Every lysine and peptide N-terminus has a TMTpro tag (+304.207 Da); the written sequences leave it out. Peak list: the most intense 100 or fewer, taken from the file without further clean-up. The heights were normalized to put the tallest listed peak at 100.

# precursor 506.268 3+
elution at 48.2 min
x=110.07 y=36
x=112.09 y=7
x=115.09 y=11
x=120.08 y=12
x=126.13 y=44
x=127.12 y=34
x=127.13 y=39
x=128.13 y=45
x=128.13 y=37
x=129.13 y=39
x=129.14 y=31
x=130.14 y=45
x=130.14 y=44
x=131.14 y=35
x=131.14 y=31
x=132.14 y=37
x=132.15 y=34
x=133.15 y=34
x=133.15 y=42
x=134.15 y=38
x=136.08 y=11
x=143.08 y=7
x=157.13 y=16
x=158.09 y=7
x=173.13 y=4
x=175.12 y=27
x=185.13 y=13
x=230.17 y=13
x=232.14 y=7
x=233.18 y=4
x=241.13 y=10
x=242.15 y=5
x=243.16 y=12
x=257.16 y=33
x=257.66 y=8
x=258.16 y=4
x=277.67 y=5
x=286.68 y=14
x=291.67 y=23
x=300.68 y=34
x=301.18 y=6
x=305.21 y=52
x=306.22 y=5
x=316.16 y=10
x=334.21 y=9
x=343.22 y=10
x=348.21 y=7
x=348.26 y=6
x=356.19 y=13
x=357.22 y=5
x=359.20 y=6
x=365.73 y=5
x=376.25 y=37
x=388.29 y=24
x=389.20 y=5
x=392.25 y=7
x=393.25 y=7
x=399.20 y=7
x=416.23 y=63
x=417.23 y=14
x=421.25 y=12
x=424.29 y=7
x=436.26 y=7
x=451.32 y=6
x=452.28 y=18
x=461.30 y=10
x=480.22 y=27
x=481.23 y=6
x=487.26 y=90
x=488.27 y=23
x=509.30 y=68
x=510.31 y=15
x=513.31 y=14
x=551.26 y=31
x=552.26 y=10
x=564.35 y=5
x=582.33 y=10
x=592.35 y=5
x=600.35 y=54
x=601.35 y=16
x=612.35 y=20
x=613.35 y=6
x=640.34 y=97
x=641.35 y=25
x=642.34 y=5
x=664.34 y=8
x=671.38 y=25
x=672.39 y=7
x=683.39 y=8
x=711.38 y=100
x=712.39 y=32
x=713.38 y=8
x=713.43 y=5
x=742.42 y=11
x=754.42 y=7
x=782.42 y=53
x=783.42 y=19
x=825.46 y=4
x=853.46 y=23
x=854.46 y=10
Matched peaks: 175.12: y1 | 480.22: y4 | 551.26: y5 | 664.34: y6 | 452.28: b1 | 509.30: b2 | 640.34: b3 | 711.38: b4 | 782.42: b5 | 853.46: b6 | 158.09: y1-NH3 | 258.16: y2-CH4SO | 359.20: y3-CH4SO | 416.23: y4-CH4SO | 487.26: y5-CH4SO | 600.35: y6-CH4SO | 671.38: y7-CH4SO | 742.42: y8-CH4SO | 424.29: a1 | 612.35: a3 | 683.39: a4 | 754.42: a5 | 825.46: a6 | 242.15: LAG internal | 112.09: Imm-R-NH3 | 120.08: Imm-F | 305.21: cleaved tag | 126.13: reporter | 127.12: reporter | 127.13: reporter | 128.13: reporter | 128.13: reporter | 129.13: reporter | 129.14: reporter | 130.14: reporter | 130.14: reporter | 131.14: reporter | 131.14: reporter | 132.14: reporter | 132.15: reporter | 133.15: reporter | 133.15: reporter | 134.15: reporter | 306.22: cleaved tag M+1 | 417.23: y4-CH4SO M+1 | 481.23: y4 M+1 | 488.27: y5-CH4SO M+1 | 510.31: b2 M+1 | 552.26: y5 M+1 | 601.35: y6-CH4SO M+1 | 613.35: a3 M+1 | 641.35: b3 M+1 | 672.39: y7-CH4SO M+1 | 712.39: b4 M+1 | 783.42: b5 M+1 | 854.46: b6 M+1
Best hit: FGMAAALAGTM[Oxidation]R (confidence 99%)
Mods: oxidation on M11; Intensity explained: 76%; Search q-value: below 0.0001; Protein: Very long-chain specific acyl-CoA dehydrogenase, mitochondrial (ACADVL, P49748); Residues: 342-353; Species: Homo sapiens

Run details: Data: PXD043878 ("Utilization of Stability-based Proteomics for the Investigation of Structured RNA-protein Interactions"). Sampled organism(s): Homo sapiens. Experimental condition: strain: LNCaP; material: nuclear lysate. The protease used was trypsin. MS/MS on Orbitrap Exploris 480, fragmentation by HCD.